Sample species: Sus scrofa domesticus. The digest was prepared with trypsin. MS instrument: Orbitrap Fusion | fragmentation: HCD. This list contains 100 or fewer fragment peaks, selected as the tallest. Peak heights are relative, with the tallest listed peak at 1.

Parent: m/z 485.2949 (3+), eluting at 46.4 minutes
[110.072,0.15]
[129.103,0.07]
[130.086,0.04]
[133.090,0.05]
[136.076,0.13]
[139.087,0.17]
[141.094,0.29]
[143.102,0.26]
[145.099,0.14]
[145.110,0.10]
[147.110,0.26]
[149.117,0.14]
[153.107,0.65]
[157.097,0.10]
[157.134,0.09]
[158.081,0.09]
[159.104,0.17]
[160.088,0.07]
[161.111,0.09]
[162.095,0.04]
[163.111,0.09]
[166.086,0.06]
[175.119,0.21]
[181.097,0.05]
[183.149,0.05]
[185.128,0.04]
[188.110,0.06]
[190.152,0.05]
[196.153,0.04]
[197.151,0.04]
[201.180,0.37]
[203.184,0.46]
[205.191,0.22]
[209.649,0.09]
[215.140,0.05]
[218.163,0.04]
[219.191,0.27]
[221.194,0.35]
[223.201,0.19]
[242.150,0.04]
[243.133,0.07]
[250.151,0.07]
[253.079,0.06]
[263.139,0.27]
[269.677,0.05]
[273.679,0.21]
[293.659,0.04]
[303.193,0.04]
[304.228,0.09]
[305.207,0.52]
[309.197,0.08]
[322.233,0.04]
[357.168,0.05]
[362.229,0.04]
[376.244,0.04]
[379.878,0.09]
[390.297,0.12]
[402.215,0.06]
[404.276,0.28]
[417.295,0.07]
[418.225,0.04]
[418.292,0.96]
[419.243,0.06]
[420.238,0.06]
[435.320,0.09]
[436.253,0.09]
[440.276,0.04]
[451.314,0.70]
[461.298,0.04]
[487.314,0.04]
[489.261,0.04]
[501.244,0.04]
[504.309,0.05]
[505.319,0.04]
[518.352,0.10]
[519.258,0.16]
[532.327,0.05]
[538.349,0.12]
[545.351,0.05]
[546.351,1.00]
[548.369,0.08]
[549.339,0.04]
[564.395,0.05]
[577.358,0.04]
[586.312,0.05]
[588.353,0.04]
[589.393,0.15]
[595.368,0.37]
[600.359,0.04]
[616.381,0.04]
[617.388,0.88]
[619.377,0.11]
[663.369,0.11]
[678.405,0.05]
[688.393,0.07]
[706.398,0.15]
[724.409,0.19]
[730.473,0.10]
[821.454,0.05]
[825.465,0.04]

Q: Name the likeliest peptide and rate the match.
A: [iTRAQ8plex]-LQALEGSK[iTRAQ8plex], 0.99

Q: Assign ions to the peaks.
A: y1 (451.314) | y2 (538.349) | y2++ (269.677) | y3 (595.368) | y4 (724.409) | b1 (418.292) | b2 (546.351) | b3 (617.388) | b4 (730.473) | y3-H2O (577.358) | y4-H2O (706.398) | b3-NH3 (600.359) | a1 (390.297) | a2 (518.352) | a3 (589.393)

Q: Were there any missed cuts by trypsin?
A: There are none.